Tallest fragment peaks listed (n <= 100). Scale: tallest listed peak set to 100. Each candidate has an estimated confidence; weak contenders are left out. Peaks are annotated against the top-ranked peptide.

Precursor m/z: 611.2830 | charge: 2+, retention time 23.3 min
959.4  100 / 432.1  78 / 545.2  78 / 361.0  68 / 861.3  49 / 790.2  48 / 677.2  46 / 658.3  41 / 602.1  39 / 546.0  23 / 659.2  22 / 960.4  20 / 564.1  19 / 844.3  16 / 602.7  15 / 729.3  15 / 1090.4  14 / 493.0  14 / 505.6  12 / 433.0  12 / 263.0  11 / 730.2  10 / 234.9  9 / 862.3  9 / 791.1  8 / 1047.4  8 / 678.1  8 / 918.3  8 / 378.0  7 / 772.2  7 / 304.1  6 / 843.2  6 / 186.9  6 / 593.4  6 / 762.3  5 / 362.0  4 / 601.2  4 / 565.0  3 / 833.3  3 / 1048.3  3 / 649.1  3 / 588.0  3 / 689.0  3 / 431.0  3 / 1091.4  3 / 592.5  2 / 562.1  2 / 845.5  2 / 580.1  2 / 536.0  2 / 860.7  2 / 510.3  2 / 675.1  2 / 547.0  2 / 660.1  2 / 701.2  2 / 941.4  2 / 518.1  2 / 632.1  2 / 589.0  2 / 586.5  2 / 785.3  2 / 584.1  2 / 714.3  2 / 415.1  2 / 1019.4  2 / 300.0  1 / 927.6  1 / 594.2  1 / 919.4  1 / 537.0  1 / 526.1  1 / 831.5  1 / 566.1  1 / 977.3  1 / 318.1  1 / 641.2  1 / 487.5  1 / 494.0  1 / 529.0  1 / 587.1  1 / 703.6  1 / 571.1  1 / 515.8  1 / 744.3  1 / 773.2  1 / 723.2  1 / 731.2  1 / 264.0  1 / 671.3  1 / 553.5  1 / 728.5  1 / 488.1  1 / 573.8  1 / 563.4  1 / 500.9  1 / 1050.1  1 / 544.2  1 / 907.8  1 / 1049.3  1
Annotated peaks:
790.2  y8
1090.4  y10
432.1  b3
772.2  y8-H2O
602.1  precursor-H2O++
433.0  b3 isotope
773.2  y8-H2O isotope
791.1  y8 isotope
1091.4  y10 isotope
Interpretation: MYHSLAGSLQD
ID confidence: 45%
Alternatives: none of these (55%)
Precursor neutral mass: 1220.551 Da

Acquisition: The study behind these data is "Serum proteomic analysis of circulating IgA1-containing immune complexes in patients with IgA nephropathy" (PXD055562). In terms of species, the sample is from Homo sapiens. Sample conditions: material: blood serum; extract: monomeric IgA1 fraction. The digesting enzyme was trypsin. Instrument of acquisition: LTQ Orbitrap Velos. Fragment masses are of low resolution, good to about 0.5 m/z.